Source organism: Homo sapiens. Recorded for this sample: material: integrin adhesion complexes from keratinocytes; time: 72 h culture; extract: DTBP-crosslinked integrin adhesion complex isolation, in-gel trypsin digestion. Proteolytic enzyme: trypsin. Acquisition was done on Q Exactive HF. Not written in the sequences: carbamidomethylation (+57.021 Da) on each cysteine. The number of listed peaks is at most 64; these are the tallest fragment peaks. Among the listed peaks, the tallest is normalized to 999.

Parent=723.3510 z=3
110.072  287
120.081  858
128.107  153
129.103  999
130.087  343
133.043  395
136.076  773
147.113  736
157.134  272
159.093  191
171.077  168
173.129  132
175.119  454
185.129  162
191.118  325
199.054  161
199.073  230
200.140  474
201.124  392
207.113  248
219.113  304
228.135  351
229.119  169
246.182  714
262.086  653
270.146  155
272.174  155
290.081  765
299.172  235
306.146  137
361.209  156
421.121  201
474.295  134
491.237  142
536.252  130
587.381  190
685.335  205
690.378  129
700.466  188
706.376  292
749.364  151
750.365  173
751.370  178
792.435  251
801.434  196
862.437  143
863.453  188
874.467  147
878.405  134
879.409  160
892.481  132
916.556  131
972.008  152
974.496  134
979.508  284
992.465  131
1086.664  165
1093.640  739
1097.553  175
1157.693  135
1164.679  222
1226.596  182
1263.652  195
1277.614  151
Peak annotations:
129.103 y(1)-H2O
130.087 y(1)-NH3
133.043 a(1)
136.076 imm Y
147.113 y(1)
246.182 y(2)
262.086 a(2)
290.081 b(2)
361.209 y(3)
421.121 b(3)
474.295 y(4)
587.381 y(5)
700.466 y(6)
801.434 y(13)-NH3(2+)
874.467 y(14)(2+)
ID: CEMEQQNQEYKILLDVK [very strong, 99%]
Mods: only the fixed ones
Elemental formula: C92H150N24O32S2
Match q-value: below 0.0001
Neutral mass: 2167.031 Da